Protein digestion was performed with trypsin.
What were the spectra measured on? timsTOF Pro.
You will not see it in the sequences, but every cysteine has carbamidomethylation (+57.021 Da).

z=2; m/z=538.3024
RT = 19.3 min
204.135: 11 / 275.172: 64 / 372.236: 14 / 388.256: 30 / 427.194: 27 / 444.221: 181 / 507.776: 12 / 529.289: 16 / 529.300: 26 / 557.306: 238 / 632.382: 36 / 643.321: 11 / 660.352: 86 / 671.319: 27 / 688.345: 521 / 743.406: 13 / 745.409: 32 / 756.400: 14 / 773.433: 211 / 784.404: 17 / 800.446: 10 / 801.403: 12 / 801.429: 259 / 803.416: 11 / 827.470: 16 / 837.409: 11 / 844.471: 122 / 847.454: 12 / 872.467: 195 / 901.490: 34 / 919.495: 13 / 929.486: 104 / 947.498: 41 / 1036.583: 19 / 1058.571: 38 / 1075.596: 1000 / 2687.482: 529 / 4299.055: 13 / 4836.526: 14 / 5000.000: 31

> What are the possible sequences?
RATDIMIAGK [99%]

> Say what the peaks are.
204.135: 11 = y2 / 275.172: 64 = y3 / 372.236: 14 = ? / 388.256: 30 = y4 / 427.194: 27 = b4-NH3 / 444.221: 181 = b4 / 507.776: 12 = ? / 529.289: 16 = ? / 529.300: 26 = parent-H2O++ / 557.306: 238 = b5 / 632.382: 36 = y6 / 643.321: 11 = ? / 660.352: 86 = a6 / 671.319: 27 = b6-NH3 / 688.345: 521 = b6 / 743.406: 13 = ? / 745.409: 32 = ? / 756.400: 14 = ? / 773.433: 211 = a7 / 784.404: 17 = b7-NH3 / 800.446: 10 = ? / 801.403: 12 = ? / 801.429: 259 = b7 / 803.416: 11 = ? / 827.470: 16 = ? / 837.409: 11 = ? / 844.471: 122 = a8 / 847.454: 12 = ? / 872.467: 195 = b8 / 901.490: 34 = y9-H2O / 919.495: 13 = y9 / 929.486: 104 = b9 / 947.498: 41 = ? / 1036.583: 19 = ? / 1058.571: 38 = ? / 1075.596: 1000 = parent / 2687.482: 529 = ? / 4299.055: 13 = ? / 4836.526: 14 = ? / 5000.000: 31 = ?

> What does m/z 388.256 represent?
m/z 388.256 represents y4, namely the last 4 residues (IAGK), charge 1+.